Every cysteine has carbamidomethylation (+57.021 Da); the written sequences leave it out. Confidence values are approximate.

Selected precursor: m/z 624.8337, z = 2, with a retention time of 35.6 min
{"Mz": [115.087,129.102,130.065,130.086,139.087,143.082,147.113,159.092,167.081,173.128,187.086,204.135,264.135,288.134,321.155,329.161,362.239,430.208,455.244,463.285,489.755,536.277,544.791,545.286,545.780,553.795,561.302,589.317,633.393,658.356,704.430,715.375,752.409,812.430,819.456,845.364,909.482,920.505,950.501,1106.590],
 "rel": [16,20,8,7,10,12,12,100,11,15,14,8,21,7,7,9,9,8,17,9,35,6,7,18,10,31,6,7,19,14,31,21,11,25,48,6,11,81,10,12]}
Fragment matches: 147.113 y1 | 362.239 y3 | 463.285 y4 | 633.393 y6 | 704.430 y7 | 819.456 y8 | 920.505 y9 | 1106.590 y10 | 553.795 y10(2+) | 589.317 y11(2+) | 143.082 b2 | 329.161 b3 | 430.208 b4 | 129.102 y1-H2O | 130.086 y1-NH3 | 544.791 y10-H2O(2+) | 545.286 y10-NH3(2+) | 115.087 a2 | 288.134 int. WT | 159.092 Imm-W
Call: AAWTDAGLTSKK
Assignment confidence: 99%
PTMs: none | Monoisotopic mass: 1247.6510 Da | Matched intensity: 64% | Bonds covered: 9 of 11 | Species: Homo sapiens | Observed mass: 1247.653 Da

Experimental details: Organism: Homo sapiens. Sample details: strain: U2OS; treatment: hydroxyurea; time: 2 h; extract: His10-SUMO-2 conjugate purification (denaturing). Proteins were cut into peptides with trypsin. Which fragmentation method? HCD.